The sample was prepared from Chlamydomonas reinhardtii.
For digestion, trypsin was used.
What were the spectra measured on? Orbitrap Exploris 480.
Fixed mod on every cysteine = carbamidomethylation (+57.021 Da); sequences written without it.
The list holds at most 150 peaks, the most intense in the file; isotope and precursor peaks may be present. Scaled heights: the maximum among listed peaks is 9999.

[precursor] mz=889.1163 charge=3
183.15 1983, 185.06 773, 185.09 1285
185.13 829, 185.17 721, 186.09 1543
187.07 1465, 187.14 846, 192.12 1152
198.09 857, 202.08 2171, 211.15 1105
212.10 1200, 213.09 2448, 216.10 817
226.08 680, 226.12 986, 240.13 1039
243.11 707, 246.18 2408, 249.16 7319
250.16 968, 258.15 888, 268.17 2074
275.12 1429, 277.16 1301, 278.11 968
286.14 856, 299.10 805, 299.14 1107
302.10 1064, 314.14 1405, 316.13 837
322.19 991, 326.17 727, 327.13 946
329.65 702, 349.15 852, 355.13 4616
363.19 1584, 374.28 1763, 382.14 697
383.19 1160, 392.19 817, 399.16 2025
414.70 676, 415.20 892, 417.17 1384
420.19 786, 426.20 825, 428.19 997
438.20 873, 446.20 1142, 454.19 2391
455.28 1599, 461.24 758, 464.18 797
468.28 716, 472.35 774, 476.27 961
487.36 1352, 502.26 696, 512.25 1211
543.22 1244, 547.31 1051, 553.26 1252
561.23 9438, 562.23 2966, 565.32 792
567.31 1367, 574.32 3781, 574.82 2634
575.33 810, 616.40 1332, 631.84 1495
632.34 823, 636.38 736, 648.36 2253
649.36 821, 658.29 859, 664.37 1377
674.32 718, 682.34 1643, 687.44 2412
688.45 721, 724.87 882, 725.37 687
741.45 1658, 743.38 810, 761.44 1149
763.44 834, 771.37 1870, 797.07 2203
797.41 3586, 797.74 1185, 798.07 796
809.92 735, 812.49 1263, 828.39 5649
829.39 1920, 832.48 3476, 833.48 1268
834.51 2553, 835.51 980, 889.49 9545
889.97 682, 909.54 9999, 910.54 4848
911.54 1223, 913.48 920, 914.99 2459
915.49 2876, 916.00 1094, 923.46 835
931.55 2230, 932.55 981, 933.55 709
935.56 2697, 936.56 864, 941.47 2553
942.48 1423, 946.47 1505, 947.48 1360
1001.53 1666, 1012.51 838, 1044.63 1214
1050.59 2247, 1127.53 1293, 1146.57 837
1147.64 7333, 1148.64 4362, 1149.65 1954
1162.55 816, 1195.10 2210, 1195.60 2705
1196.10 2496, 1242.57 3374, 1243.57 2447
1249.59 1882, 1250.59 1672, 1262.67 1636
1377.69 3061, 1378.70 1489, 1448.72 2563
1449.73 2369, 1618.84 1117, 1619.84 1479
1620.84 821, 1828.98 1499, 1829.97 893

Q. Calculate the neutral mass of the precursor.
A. That works out to 2664.327 Da: (m/z − 1.00728) × 3.

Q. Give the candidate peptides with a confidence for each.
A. LYPGGSFDPLGLADDPDTFAELKVK
Estimated confidence: 0.99
Not ruled out: none

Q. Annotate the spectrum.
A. internal GGS = 202.08 | internal PGG = 212.10 | y2 = 246.18 | a2 = 249.16 | a2 isotope = 250.16 | internal PLG = 268.17 | b2 = 277.16 | internal PGGS = 299.14 | internal ADD = 302.10 | internal PDT = 314.14 | internal DPL = 326.17 | internal GGSF = 349.15 | y3 = 374.28 | internal DPLG = 383.19 | internal PGGSF = 446.20 | internal FAEL = 461.24 | y8^2+ = 468.28 | y4 = 487.36 | internal PGGSFD = 561.23 | internal PGGSFD isotope = 562.23 | y10-18^2+ = 565.32 | internal PLGLAD = 567.31 | y10^2+ = 574.32 | y10^2+ isotope = 574.82 | y10^2+ 2nd isotope = 575.33 | y5 = 616.40 | y11^2+ = 631.84 | y11^2+ isotope = 632.34 | y6 = 687.44 | y6 isotope = 688.45 | y13^2+ = 724.87 | y13^2+ isotope = 725.37 | y23^3+ = 797.07 | y23^3+ isotope = 797.41 | y23^3+ 2nd isotope = 797.74 | y23^3+ 3rd isotope = 798.07 | y15^2+ = 809.92 | y7 = 834.51 | y7 isotope = 835.51 | y17^2+ = 914.99 | y17^2+ isotope = 915.49 | y17^2+ 2nd isotope = 916.00 | y8 = 935.56 | y8 isotope = 936.56 | y9 = 1050.59 | y22^2+ = 1146.57 | y10 = 1147.64 | y10 isotope = 1148.64 | y10 2nd isotope = 1149.65 | y23^2+ = 1195.10 | y23^2+ isotope = 1195.60 | y23^2+ 2nd isotope = 1196.10 | y11 = 1262.67 | y12 = 1377.69 | y12 isotope = 1378.70 | y13 = 1448.72 | y13 isotope = 1449.73 | y15 = 1618.84 | y15 isotope = 1619.84 | y15 2nd isotope = 1620.84 | y17 = 1828.98 | y17 isotope = 1829.97